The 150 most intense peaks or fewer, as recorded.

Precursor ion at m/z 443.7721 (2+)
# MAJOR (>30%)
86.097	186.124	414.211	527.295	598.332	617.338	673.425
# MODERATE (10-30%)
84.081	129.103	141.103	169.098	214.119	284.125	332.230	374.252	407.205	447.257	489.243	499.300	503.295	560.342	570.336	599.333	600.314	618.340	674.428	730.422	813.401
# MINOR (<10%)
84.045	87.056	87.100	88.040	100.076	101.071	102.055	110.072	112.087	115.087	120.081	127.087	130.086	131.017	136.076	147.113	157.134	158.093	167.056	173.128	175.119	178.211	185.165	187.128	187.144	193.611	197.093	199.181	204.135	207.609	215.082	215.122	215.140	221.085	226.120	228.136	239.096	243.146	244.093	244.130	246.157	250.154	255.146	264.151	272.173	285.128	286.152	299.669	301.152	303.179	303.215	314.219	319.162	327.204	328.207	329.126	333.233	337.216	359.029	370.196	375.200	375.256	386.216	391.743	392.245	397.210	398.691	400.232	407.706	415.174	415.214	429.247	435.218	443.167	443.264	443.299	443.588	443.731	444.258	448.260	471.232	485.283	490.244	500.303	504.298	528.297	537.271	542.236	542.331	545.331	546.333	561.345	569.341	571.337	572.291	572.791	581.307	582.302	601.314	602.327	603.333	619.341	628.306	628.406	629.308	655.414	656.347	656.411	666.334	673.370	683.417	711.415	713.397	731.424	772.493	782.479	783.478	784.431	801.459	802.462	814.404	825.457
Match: NVILGKN[+0.9840]K
P(correct): 99%
Mods: deamidation on N7 | Elemental formula: C39H71N11O12 | Calculated mass: 885.5284 Da | Error: +1.4 ppm | Bonds covered: 5 of 7 | Precursor neutral mass: 885.530 Da
Fragment assignments: [(186.124, "a2"), (86.097, "imm. L/I"), (673.425, "y6"), (214.119, "b2"), (560.342, "y5"), (674.428, "y6 iso1"), (447.257, "y4"), (129.103, "y1-H2O"), (84.081, "imm. K-NH3"), (187.128, "a2 iso1"), (561.345, "y5 iso1"), (87.056, "a1"), (327.204, "b3"), (448.260, "y4 iso1"), (87.100, "imm. L/I iso1"), (147.113, "y1"), (130.086, "y1-NH3"), (337.216, "y6 2+"), (429.247, "y4-H2O"), (301.152, "internal GKN[+0.9840]"), (244.130, "y2-H2O"), (772.493, "y7"), (197.093, "b2-NH3"), (328.207, "b3 iso1"), (215.122, "b2 iso1")]

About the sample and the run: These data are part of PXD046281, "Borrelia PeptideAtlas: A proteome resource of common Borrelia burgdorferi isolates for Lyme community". Material from Borreliella burgdorferi was analysed. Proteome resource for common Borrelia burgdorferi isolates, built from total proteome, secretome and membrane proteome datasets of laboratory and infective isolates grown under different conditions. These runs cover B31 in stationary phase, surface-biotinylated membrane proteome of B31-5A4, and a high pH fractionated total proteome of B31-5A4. The sample: run type: fraction series; strain: B31-5A4; extract: total proteome, high pH reversed-phase fractionation; fraction: fraction 13.